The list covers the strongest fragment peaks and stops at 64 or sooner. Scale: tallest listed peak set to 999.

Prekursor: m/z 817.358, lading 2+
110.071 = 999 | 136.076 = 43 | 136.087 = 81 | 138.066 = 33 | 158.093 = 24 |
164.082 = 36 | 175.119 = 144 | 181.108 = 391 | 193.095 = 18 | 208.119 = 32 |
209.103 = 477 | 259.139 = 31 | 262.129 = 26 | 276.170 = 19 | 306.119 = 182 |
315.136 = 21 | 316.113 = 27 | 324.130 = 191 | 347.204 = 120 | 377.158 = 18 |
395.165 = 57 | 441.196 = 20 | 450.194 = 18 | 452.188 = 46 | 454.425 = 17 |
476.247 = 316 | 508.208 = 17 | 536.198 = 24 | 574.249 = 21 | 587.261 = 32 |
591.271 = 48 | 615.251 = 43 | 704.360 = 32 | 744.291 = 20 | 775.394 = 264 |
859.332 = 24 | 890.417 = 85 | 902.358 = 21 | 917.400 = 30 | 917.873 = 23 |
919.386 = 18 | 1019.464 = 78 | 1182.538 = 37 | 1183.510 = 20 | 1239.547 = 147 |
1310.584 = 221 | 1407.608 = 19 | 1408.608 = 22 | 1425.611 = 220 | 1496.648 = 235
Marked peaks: 175.12 = y1, 276.17 = y2, 347.20 = y3, 476.25 = y4, 591.27 = y5, 704.36 = y6, 775.39 = y7, 890.42 = y8, 1019.46 = y9, 1182.54 = y10, 1239.55 = y11, 1310.58 = y12, 1425.61 = y13, 1496.65 = y14, 209.10 = b2, 324.13 = b3, 395.17 = b4, 452.19 = b5, 615.25 = b6, 744.29 = b7, 158.09 = y1-NH3, 259.14 = y2-NH3, 574.25 = y5-NH3, 1407.61 = y13-H2O, 306.12 = b3-H2O, 377.16 = b4-H2O, 181.11 = a2, 587.26 = a6, 316.11 = internal EDA, 110.07 = immonium H, 136.08 = immonium Y, 1408.61 = y13-H2O M+1
Proposed sequence: HADAGYEDALDEATR
Posterior probability: 0.99
PTMs: none
Monoisotopic mass: 1632.7016 Da
Explained intensity: 91%
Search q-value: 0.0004

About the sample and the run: The sample analysed here came from Haloferax volcanii. Conditions of this sample: material: cytoplasmic extract, nickel affinity eluate; extract: His6-tag co-affinity isolation, tryptic digest. For digestion, trypsin was used. Fragmentation by HCD; spectra measured on LTQ Orbitrap Velos.